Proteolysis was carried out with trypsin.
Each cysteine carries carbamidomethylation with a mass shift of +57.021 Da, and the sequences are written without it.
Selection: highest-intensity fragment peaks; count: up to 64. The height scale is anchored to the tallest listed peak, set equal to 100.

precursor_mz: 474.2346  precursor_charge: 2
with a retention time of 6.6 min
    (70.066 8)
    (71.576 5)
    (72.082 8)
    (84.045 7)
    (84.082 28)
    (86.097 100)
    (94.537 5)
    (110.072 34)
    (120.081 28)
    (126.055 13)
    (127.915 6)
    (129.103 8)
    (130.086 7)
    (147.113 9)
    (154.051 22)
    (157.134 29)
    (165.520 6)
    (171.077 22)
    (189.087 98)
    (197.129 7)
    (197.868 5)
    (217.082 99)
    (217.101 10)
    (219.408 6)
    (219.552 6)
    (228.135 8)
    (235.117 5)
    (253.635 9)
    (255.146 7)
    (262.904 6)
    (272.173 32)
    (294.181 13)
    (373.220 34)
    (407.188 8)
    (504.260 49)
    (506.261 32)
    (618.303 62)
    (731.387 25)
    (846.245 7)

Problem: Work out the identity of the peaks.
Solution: 272.173 = y2+, 373.220 = y3+, 504.260 = y4+, 618.303 = y5+, 731.387 = y6+, 217.082 = b2+, 255.146 = y2-NH3+, 189.087 = a2+, 228.135 = internal LN, 70.066 = imm(P), 84.045 = imm(E-H2O), 86.097 = imm(L/I)

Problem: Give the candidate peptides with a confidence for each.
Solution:
#1 SELNMTPR 99%

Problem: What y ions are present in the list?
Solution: y2, y3, y4, y5 and y6.

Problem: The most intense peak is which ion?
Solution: m/z 86.097: imm(L/I), the immonium ion of leucine or isoleucine.

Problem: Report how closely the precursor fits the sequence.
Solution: The computed m/z is 474.2344; the error is therefore +0.5 ppm.

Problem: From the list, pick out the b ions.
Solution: b2.